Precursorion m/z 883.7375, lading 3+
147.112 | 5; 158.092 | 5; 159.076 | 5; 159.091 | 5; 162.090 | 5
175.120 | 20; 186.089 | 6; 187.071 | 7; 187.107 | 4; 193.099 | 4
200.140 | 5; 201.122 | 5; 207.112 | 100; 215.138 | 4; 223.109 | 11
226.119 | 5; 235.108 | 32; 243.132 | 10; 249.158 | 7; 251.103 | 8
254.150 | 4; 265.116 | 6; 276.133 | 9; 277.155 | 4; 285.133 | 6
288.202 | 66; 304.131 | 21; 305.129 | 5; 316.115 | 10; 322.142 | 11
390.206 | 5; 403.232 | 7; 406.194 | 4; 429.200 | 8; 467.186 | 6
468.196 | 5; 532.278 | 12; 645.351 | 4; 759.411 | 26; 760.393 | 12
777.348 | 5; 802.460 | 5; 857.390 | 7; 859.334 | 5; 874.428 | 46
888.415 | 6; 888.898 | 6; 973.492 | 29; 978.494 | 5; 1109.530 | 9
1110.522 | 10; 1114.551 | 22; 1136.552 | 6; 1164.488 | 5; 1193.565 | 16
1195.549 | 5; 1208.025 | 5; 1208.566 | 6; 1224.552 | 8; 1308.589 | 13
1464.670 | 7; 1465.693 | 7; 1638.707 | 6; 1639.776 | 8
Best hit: SFSYIEFHC(+71.04)GVDGYVDNIEDLR, probability 70% / something unlisted, probability 30%
Measured neutral mass: 2648.191 Da
Interpreted peaks: {"158.092": "y1-NH3", "175.120": "y1", "207.112": "a2", "223.109": "int SY-CO", "235.108": "b2", "249.158": "int YI-CO", "251.103": "int SY", "277.155": "int YI", "285.133": "int FH", "288.202": "y2", "304.131": "b3-H2O", "322.142": "b3", "403.232": "y3", "429.200": "y7-NH3 2+", "467.186": "b4-H2O", "532.278": "y4", "645.351": "y5", "759.411": "y6", "857.390": "y7-NH3", "874.428": "y7", "888.415": "y15 2+", "973.492": "y8", "1136.552": "y9", "1193.565": "y10", "1308.589": "y11", "1464.670": "y13"}

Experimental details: The specimen is from Homo sapiens. Peptides were generated by digestion with trypsin. The peptides were measured on Q Exactive HF.